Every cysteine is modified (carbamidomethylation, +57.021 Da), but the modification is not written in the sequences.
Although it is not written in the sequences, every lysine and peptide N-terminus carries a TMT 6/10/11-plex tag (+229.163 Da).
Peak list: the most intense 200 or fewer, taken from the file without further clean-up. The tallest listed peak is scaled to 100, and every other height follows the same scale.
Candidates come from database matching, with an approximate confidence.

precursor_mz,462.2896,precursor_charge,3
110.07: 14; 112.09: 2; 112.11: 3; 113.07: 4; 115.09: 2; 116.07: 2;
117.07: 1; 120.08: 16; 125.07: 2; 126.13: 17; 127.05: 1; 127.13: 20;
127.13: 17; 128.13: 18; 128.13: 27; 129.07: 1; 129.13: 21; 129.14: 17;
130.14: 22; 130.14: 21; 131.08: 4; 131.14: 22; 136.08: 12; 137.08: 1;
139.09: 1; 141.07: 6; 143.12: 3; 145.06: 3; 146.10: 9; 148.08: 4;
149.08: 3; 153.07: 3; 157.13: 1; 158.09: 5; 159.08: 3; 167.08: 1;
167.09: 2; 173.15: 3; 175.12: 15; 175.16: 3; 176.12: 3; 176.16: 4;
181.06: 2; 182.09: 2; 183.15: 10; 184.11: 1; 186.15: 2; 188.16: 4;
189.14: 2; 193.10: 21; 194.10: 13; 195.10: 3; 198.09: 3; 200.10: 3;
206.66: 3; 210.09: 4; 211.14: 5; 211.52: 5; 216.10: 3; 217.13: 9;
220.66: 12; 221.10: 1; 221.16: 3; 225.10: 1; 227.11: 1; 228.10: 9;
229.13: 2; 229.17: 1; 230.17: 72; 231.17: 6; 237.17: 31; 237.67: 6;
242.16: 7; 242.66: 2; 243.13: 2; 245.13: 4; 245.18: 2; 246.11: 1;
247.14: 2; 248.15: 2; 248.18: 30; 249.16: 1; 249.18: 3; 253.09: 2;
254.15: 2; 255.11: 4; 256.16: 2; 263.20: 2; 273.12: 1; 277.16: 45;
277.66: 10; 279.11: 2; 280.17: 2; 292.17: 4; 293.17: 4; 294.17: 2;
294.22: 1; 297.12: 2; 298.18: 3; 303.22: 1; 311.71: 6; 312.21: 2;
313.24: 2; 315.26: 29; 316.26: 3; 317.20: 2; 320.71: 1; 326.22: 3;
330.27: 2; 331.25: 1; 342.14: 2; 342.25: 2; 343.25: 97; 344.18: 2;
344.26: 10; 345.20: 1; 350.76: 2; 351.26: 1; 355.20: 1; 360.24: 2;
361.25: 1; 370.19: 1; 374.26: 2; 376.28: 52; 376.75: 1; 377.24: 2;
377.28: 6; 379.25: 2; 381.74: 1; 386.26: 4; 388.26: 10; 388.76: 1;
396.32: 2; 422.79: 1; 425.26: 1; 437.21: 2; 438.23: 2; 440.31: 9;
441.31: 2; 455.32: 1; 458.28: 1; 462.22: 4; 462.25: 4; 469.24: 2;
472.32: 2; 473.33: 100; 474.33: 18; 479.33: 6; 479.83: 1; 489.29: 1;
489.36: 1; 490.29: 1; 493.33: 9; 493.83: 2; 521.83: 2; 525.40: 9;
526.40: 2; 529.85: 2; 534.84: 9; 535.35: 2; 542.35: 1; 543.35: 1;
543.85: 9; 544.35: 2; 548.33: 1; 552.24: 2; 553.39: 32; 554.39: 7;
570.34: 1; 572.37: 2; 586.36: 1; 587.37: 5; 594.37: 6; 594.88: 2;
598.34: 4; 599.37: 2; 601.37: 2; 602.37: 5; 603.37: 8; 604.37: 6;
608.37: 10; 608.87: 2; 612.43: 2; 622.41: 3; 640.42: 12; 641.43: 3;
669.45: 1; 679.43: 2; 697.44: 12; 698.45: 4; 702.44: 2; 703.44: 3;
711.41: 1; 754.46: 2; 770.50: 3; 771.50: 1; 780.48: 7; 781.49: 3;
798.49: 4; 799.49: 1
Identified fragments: 376.28 y1, 473.33 y2, 237.17 y2^2, 587.37 y3, 343.25 b1, 440.31 b2, 553.39 b3, 640.42 b4, 697.44 b5, 798.49 b6, 455.32 y2-H2O, 570.34 y3-NH3, 622.41 b4-H2O, 679.43 b5-H2O, 780.48 b6-H2O, 315.26 a1, 525.40 a3, 612.43 a4, 669.45 a5, 770.50 a6, 117.07 int SG-CO, 127.05 int SG-H2O, 131.08 int GT-CO, 141.07 int GT-H2O, 145.06 int SG, 159.08 int GT, 183.15 int PL-CO, 198.09 int TN-H2O, 211.14 int PL, 216.10 int TN, 228.10 int SGT-H2O, 246.11 int SGT, 255.11 int GTN-H2O, 273.12 int GTN, 280.17 int PLS-H2O, 298.18 int PLS, 355.20 int PLSG, 230.17 cleaved tag, 126.13 reporter ion, 127.13 reporter ion, 127.13 reporter ion, 128.13 reporter ion, 128.13 reporter ion, 129.13 reporter ion, 129.14 reporter ion, 130.14 reporter ion, 130.14 reporter ion, 131.14 reporter ion, 231.17 cleaved tag 13C, 237.67 y2^2 13C, 316.26 a1 13C, 344.26 b1 13C, 377.28 y1 13C, 441.31 b2 13C, 474.33 y2 13C, 526.40 a3 13C, 554.39 b3 13C, 641.43 b4 13C, 698.45 b5 13C, 771.50 a6 13C, 781.49 b6-H2O 13C, 799.49 b6 13C
Top hit: IPLSGTNPK, 0.99
Modified residues: only the fixed ones; Chemical formula: C57[13C]8H111N13[15N]2O17; Calculated mass: 1383.8491 Da; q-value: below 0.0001; Observed mass: 1383.847 Da

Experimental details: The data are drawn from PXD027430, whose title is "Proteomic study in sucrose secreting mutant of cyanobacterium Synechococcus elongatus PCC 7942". The sample is from Synechococcus elongatus PCC 7942 = FACHB-805. The sample: strain: PCC 7942. Enzymatic digestion was performed using trypsin. Instrument = Q Exactive HF.